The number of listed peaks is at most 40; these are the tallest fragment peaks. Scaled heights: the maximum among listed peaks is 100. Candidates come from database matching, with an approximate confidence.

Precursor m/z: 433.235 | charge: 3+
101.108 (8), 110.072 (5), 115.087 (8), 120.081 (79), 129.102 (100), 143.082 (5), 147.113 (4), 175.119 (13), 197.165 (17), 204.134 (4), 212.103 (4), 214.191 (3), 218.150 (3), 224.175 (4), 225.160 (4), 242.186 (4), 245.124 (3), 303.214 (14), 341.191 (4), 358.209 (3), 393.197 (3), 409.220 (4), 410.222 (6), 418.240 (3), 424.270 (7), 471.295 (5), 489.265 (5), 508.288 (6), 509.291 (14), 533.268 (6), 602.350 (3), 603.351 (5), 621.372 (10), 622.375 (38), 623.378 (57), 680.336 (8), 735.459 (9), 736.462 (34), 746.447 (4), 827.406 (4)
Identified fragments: 175.119 [y1]; 303.214 [y2]; 418.240 [y3]; 533.268 [y4]; 680.336 [y5]; 827.406 [y6]; 358.209 [b4]; 471.295 [b5]; 101.108 [a1]; 120.081 [imm F]
Possible identities:
  KGTALFFDDKR	very strong, 99%
Formula: C59H92N16O17
Theoretical neutral mass: 1296.6826 Da
Cleavages seen: 7 of 10
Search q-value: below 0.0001
Taxon: Paracoccus denitrificans

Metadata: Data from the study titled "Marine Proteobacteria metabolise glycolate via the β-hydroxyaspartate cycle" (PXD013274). Origin (species): Paracoccus denitrificans PD1222. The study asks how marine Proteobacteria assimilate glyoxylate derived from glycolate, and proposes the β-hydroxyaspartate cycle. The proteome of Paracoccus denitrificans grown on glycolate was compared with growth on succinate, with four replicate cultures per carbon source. Recorded for this sample: strain: PD1222; material: cells; time: mid-exponential phase; extract: SDS lysate, tryptic peptides (SP3). Proteolysis was carried out with trypsin. The experiment used Q Exactive as its mass spectrometer.